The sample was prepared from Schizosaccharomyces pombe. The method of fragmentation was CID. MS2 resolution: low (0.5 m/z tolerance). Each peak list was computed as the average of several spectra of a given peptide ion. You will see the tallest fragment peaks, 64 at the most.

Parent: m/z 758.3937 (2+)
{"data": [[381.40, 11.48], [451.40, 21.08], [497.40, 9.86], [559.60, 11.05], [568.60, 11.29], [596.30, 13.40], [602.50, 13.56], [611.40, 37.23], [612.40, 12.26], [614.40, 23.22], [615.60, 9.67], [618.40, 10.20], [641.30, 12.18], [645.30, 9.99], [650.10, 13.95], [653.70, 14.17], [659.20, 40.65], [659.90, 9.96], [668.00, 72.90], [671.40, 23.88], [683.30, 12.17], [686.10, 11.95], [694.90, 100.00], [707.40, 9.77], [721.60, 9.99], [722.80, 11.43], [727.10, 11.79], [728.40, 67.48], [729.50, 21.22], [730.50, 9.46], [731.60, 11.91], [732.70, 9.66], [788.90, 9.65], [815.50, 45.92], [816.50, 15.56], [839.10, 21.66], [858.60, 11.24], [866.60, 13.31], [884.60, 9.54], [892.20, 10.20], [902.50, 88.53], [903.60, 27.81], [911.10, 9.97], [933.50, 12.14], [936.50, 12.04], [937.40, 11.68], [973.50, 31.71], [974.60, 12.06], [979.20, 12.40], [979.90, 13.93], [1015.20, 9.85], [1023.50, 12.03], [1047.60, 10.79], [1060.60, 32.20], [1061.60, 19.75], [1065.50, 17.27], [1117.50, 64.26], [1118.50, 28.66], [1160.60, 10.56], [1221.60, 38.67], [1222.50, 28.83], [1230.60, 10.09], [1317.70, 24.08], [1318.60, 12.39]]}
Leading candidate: VVSLGSASSGGYRLY
Conf.: almost certain
Mods: none
Monoisotopic mass: 1514.7729 Da
Share of listed intensity explained: 58%
Cleavages seen: 12 of 14
Protein match: Cytosolic neutral trehalase (ntp1, O42893)
Protein positions: 113-127
Taxon: Schizosaccharomyces pombe
Order taken from the database: G11-Y12
Peak identities:
451.40: y3
671.40: y5
728.40: y6
815.50: y7
902.50: y8
973.50: y9
1060.60: y10
1117.50: y11
1230.60: y12
1317.70: y13
1065.50: b12
1221.60: b13
611.40: b13++
668.00: b14++
1047.60: b12-H2O
596.30: b7-H2O or y4-H2O
614.40: y4 or b7
729.50: y6 isotope
816.50: y7 isotope
903.60: y8 isotope
974.60: y9 isotope
1061.60: y10 isotope
1118.50: y11 isotope
1222.50: b13 isotope
1318.60: y13 isotope